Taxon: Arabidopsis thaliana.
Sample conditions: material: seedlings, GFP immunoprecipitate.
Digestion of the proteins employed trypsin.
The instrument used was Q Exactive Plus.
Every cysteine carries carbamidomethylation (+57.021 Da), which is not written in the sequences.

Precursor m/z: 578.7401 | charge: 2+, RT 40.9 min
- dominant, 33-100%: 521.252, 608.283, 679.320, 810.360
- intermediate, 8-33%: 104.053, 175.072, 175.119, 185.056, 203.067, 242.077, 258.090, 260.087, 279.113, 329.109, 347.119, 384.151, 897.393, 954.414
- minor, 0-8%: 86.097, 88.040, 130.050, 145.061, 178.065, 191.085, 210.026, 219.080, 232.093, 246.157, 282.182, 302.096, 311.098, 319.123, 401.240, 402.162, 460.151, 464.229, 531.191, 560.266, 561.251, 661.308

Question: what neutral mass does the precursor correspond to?
Neutral mass: 1155.466 Da; formula: (m/z − 1.00728) × 2.

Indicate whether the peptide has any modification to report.
None to report.

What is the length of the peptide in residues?
Residues: 12.

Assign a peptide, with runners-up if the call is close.
1. DSGSMASGSMAR, probability 99%

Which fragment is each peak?
- a1, 88.04
- imm. M, 104.05
- internal-SG, 145.06
- a2, 175.07
- y1, 175.12
- b2-H2O, 185.06
- internal-SM-CO, 191.09
- b2, 203.07
- internal-SM, 219.08
- a3, 232.09
- b3-H2O, 242.08
- y2, 246.16
- b3, 260.09
- a4, 319.12
- b4-H2O, 329.11
- b4, 347.12
- b5-H2O, 460.15
- y4, 464.23
- y5, 521.25
- b6-H2O, 531.19
- y6, 608.28
- y7-H2O, 661.31
- y7, 679.32
- y8, 810.36
- y9, 897.39
- y10, 954.41

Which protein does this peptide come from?
Protein argonaute 1 (AGO1, O04379), residues 1002 to 1013; it is shared, with other genes numbering 2.

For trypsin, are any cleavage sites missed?
Zero.

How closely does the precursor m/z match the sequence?
Calc. m/z 578.7397, error +0.7 ppm.

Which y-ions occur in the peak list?
y1, y2, y4, y5, y6, y7, y8, y9 and y10.